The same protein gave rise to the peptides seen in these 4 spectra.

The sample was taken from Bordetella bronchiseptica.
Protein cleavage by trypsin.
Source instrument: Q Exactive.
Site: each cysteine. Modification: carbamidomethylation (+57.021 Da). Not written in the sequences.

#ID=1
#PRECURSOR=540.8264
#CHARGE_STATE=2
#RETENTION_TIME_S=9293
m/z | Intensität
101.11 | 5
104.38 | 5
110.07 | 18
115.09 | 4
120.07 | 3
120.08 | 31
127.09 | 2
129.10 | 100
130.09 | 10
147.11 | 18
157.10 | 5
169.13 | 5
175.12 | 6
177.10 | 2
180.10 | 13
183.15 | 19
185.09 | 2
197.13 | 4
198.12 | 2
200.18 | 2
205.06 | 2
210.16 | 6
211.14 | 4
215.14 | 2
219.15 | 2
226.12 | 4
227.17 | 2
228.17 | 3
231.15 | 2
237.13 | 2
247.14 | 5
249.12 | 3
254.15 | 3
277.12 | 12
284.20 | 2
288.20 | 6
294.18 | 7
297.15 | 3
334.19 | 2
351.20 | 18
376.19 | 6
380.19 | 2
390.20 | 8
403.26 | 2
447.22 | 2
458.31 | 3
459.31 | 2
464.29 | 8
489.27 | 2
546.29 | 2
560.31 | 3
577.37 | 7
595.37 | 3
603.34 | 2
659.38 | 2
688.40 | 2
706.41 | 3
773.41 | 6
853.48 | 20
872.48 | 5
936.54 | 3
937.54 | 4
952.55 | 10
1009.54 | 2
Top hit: KVFELLGFK
Est. probability: 0.99
Matched peaks: 129.10 y1-H2O, 120.08 imm. F, 853.48 y7, 147.11 y1, 351.20 y3, 952.55 y8, 130.09 y1-NH3, 390.20 internal-FEL, 464.29 y4, 577.37 y5, 294.18 y2, 210.16 b2-H2O, 376.19 internal-VFE, 101.11 a1, 211.14 b2-NH3, 706.41 y6, 228.17 b2, 284.20 internal-LLG, 688.40 y6-H2O, 489.27 internal-VFEL, 200.18 a2

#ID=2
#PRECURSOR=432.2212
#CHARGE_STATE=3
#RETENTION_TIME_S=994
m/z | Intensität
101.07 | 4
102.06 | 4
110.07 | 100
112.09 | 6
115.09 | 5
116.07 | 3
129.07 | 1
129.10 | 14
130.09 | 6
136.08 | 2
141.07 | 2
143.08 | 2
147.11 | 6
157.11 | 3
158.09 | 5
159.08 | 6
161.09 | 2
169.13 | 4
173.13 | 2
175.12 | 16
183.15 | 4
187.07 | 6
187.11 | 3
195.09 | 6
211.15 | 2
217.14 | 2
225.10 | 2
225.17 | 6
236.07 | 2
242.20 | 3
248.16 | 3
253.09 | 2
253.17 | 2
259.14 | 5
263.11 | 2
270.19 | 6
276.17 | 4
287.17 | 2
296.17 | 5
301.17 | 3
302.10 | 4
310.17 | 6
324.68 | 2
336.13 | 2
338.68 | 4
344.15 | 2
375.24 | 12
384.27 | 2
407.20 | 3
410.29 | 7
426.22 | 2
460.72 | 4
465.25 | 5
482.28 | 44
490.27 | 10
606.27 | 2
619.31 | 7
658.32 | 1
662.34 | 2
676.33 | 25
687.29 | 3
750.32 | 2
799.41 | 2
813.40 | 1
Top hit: RLPDHGEDVTR
Est. probability: 0.99
Matched peaks: 110.07 imm. H, 482.28 b4, 676.33 y6, 175.12 y1, 375.24 y3, 490.27 y4, 619.31 y5, 310.17 b5^2, 112.09 imm. R-NH3, 159.08 internal-GE-CO, 187.07 internal-GE, 270.19 b2, 195.09 internal-HG, 158.09 y1-NH3, 259.14 y2-NH3, 465.25 b4-NH3, 183.15 internal-LP-CO, 102.06 imm. E, 460.72 b8^2, 302.10 internal-GED, 338.68 b6^2, 276.17 y2, 157.11 y1-H2O, 407.20 y7^2, 242.20 a2, 301.17 b5-H2O^2, 225.10 internal-DH-CO, 426.22 parent-H2O^3, 253.17 b2-NH3, 344.15 internal-EDV, 211.15 internal-LP, 253.09 internal-DH, 658.32 y6-H2O, 813.40 y7

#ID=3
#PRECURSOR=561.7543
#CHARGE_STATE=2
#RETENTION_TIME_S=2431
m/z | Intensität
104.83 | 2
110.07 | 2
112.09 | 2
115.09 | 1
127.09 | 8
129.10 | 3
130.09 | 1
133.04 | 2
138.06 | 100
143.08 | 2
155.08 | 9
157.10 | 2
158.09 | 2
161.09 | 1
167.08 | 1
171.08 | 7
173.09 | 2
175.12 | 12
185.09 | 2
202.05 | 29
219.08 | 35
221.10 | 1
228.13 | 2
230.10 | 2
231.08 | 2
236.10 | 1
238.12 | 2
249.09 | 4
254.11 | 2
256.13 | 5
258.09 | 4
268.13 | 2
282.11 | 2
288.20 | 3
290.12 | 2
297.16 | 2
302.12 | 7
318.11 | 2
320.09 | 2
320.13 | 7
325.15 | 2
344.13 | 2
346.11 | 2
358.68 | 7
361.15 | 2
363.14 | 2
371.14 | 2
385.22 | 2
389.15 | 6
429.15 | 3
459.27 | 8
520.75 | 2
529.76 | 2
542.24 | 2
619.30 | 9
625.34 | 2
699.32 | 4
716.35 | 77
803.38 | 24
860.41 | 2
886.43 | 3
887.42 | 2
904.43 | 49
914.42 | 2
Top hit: AM[Oxidation]TSPCGNIR
Est. probability: 0.99
Matched peaks: 716.35 y6, 904.43 y8, 219.08 b2, 803.38 y7, 175.12 y1, 155.08 b2-CH4SO, 619.30 y5, 459.27 y4, 320.13 b3, 302.12 b3-H2O, 358.68 y6^2, 389.15 b4-H2O, 256.13 b3-CH4SO, 258.09 internal-PC, 699.32 y6-NH3, 249.09 internal-M[Oxidation]T, 886.43 y8-H2O, 429.15 internal-PCGN, 288.20 y2, 228.13 internal-NI, 185.09 internal-SP, 157.10 internal-SP-CO, 230.10 internal-PC-CO, 542.24 internal-PCGNI, 133.04 imm. C(cam), 529.76 parent-CH4SO^2, 385.22 y3-NH3, 158.09 y1-NH3, 112.09 imm. R-NH3, 231.08 internal-M[Oxidation]T-H2O, 221.10 internal-M[Oxidation]T-CO, 167.08 internal-SP-H2O

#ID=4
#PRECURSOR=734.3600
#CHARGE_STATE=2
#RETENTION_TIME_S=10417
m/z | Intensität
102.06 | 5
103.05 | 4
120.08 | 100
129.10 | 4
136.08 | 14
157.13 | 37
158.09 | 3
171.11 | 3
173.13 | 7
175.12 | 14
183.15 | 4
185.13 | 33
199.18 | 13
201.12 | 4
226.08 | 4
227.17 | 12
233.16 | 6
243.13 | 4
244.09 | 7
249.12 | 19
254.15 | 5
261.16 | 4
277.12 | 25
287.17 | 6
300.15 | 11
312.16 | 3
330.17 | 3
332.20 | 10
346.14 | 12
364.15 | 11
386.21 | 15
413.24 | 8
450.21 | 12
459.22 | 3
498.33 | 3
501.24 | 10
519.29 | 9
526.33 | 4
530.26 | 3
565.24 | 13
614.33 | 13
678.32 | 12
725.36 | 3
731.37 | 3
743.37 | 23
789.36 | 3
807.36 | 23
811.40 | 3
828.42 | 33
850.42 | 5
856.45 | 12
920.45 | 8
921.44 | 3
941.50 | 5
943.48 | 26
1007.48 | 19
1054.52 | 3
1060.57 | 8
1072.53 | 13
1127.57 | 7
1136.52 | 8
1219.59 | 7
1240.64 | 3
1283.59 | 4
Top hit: ALFESIELDQM[Oxidation]R
Est. probability: 0.99
Matched peaks: 120.08 imm. F, 157.13 a2, 185.13 b2, 943.48 y8-CH4SO, 277.12 internal-FE, 807.36 y6, 743.37 y6-CH4SO, 1007.48 y8, 249.12 internal-FE-CO, 386.21 y3-CH4SO, 175.12 y1, 565.24 y4, 1072.53 y9-CH4SO, 614.33 y5-CH4SO, 856.45 y7-CH4SO, 346.14 internal-FES-H2O, 678.32 y5, 450.21 y3, 364.15 internal-FES, 332.20 b3, 501.24 y4-CH4SO, 920.45 y7, 1136.52 y9, 1219.59 y10-CH4SO, 244.09 internal-DQ, 173.13 internal-SI-CO, 233.16 internal-LF-CO, 102.06 imm. E, 1283.59 y10, 243.13 internal-IE, 201.12 internal-SI, 261.16 internal-LF, 530.26 b5-H2O, 312.16 internal-ESI-H2O, 330.17 internal-ESI, 725.36 parent-H2O^2, 158.09 y1-NH3
Probably mixed in: LLLGELPPDSGTVR, charge 2, m/z 733.91; its peaks: 227.17 b2, 519.29 y5, 526.33 b5, 731.37 y7, 828.42 y8, 941.50 y9, 1127.57 y11, 1240.64 y12

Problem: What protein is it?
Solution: 4-hydroxyphenylpyruvate dioxygenase (hppD, A0ABR4RI68).

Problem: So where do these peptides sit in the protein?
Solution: KVFELLGFK (32-40), AMTSPCGNIR (219-228), RLPDHGEDVTR (292-302), ALFESIELDQMR (351-362).

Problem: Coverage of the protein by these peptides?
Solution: Covered: 42 of 370 residues = 11%.